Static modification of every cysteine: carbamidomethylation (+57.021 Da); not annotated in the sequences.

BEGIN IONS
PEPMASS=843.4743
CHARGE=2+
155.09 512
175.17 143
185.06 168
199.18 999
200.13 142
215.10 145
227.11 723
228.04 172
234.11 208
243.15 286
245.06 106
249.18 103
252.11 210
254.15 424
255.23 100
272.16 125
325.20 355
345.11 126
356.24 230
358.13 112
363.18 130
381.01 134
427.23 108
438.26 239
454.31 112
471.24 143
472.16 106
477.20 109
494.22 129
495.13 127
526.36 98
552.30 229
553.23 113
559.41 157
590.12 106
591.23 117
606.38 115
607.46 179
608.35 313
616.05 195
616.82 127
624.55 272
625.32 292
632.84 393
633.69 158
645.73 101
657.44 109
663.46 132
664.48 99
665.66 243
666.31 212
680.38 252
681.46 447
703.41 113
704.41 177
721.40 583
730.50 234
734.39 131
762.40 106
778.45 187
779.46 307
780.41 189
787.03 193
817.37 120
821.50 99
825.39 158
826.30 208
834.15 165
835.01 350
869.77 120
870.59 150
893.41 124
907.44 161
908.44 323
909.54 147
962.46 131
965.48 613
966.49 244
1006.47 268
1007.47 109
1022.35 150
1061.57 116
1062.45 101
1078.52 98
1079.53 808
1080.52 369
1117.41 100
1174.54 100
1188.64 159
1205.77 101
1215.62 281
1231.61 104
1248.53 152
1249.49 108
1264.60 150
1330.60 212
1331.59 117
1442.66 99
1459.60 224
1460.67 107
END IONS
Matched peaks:
y1 +K(+8.01)	155.09
y2 +V	254.15
y3 +A	325.20
y4 +L	438.26
y5 +N	552.30
y6 +Q	680.38
y7 +V	779.46
y8 +E	908.44
y9 +G	965.48
y10 +N	1079.53
y11 +K(+8.01)	1215.62
y11++	608.35
y12 +D	1330.60
y13 +E	1459.60
y13++	730.50
y14++ +L	787.03
b2 +LL	227.11
b3 +E	356.24
b4 +D	471.24
b6 +K(+8.01)N	721.40
b7 +G	778.45
b8 +E	907.44
b9 +V	1006.47
b11 +QN	1248.53
b12++ +L	681.46
y7-NH3	762.40
y10-H2O	1061.57
y13-NH3	1442.66
b6-H2O	703.41
b6-NH3	704.41
a2	199.18
y5 iso1	553.23
y7 iso1	780.41
y8 iso1	909.54
y9 iso1	966.49
b9 iso1	1007.47
y10 iso1	1080.52
b11 iso1	1249.49
y12 iso1	1331.59
y13 iso1	1460.67
Sequence: LLEDK(+8.01)NGEVQNLAVK(+8.01)
P(correct): 99%
Modifications: a heavy SILAC label on K5 and a heavy SILAC label on K15
Elemental formula: C60[13C]12H124N16[15N]4O25
Calculated monoisotopic mass: 1684.9330 Da
Share of listed intensity explained: 56%
Backbone bonds with an ion: 14 of 14
Stretches of unproven order: none

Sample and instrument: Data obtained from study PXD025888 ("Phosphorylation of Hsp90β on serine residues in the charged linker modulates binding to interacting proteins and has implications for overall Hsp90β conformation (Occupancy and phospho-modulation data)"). The sample material stems from Homo sapiens. Instrument of acquisition: Orbitrap Fusion. Expect fragment mass errors of up to 0.5 m/z.